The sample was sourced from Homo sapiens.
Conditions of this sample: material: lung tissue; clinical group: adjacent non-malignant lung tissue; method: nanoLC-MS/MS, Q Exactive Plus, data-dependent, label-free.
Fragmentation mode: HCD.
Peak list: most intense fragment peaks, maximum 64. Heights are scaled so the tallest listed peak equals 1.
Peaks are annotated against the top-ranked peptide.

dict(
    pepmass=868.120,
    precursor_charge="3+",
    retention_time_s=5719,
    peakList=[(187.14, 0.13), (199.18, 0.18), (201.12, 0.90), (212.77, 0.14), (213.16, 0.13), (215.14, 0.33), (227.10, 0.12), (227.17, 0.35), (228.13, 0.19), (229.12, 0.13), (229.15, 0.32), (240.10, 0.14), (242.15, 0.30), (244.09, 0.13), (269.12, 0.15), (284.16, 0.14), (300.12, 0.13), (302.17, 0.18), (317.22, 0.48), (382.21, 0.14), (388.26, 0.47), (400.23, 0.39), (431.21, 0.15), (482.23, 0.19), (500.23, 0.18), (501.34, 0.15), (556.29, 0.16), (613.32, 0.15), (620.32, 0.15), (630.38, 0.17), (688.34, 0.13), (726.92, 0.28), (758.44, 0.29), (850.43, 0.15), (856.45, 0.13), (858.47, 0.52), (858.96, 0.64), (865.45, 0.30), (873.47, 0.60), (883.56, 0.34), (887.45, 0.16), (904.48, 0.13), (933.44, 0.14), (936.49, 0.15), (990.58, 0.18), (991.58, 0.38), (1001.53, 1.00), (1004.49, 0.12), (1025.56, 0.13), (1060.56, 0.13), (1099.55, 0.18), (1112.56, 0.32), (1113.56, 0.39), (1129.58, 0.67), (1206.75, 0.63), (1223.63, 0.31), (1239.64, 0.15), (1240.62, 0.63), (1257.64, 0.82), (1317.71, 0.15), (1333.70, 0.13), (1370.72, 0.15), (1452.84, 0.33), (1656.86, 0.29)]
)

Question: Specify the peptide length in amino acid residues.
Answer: Residues: 24.

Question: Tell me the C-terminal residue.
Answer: Lysine, symbol K.

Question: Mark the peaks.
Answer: {"y3 +GLK": 317.22, "y4 +A": 388.26, "y5 +L": 501.34, "y6 +E": 630.38, "y7 +Q": 758.44, "y8 +D": 873.47, "y9 +Q": 1001.53, "y10 +Q": 1129.58, "y11 +Q": 1257.64, "y12 +I": 1370.72, "y15 +NAT": 1656.86, "b2 +SL": 201.12, "b3 +T": 302.17, "b10": 1060.56, "y8-NH3": 856.45, "y10-NH3": 1112.56, "y10-H2O 2+": 556.29, "y11-H2O": 1239.64, "y11-NH3": 1240.62, "y11-H2O 2+": 620.32, "b3-H2O": 284.16, "b5-H2O": 500.23, "b6-H2O": 613.32, "int(LT-CO)": 187.14, "int(LT)": 215.14, "int(LN)": 228.13, "int(IQ)": 242.15, "int(QD)": 244.09, "int(LTSE)": 431.21, "y10-NH3 isotope": 1113.56}

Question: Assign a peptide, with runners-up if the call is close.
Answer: SLTSELTTLNATIQQQDQELAGLK
Confidence in the match: confident

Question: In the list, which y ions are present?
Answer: y3, y4, y5, y6, y7, y8, y9, y10, y11, y12 and y15.

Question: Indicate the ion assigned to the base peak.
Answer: m/z 1001.53, ion y9, the last 9 residues (QDQELAGLK), charge 1+.

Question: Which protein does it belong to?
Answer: Nuclear mitotic apparatus protein 1 (NUMA1, Q14980), residues 502 to 525.

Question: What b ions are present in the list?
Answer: b2, b3 and b10.